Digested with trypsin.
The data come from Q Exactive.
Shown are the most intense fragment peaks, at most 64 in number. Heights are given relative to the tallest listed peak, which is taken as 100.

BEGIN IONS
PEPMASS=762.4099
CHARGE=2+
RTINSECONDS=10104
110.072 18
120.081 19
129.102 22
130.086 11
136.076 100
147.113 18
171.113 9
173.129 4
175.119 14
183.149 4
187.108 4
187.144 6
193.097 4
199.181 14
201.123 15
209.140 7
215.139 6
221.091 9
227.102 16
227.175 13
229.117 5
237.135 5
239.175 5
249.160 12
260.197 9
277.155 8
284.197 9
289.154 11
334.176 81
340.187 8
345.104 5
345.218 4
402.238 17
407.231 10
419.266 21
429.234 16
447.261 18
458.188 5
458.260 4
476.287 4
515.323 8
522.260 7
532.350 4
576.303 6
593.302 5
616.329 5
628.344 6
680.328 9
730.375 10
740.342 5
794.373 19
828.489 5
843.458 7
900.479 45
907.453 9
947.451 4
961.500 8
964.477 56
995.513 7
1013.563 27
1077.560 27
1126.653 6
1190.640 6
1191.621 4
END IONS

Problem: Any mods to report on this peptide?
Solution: Yes. Modification(s): oxidation on M12.

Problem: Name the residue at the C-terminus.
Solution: K = lysine.

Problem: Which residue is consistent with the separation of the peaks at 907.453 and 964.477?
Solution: The match is glycine (G): gap 57.024, residue mass 57.021.

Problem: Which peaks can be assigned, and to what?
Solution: [(147.113, "y1"), (260.197, "y2"), (407.231, "y3"), (522.260, "y4"), (593.302, "y5"), (680.328, "y6"), (794.373, "y7"), (907.453, "y8"), (964.477, "y9"), (1077.560, "y10"), (1190.640, "y11"), (171.113, "b2"), (334.176, "b3"), (447.261, "b4"), (129.102, "y1-H2O"), (130.086, "y1-NH3"), (458.260, "y4-CH4SO"), (616.329, "y6-CH4SO"), (730.375, "y7-CH4SO"), (843.458, "y8-CH4SO"), (900.479, "y9-CH4SO"), (947.451, "y9-NH3"), (1013.563, "y10-CH4SO"), (1126.653, "y11-CH4SO"), (419.266, "a4"), (193.097, "int. GY-CO"), (199.181, "int. LL-CO"), (221.091, "int. GY"), (227.175, "int. LL"), (249.160, "int. YL-CO"), (277.155, "int. YL"), (284.197, "int. LLG"), (136.076, "Y immonium")]

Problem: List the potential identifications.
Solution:
- IGYLLGLNSADM[Oxidation]LK (very high, 99%)

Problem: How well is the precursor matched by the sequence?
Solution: With a calculated m/z of 762.4105, the error comes to -0.8 ppm.

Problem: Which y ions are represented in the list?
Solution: y1, y2, y3, y4, y5, y6, y7, y8, y9, y10 and y11.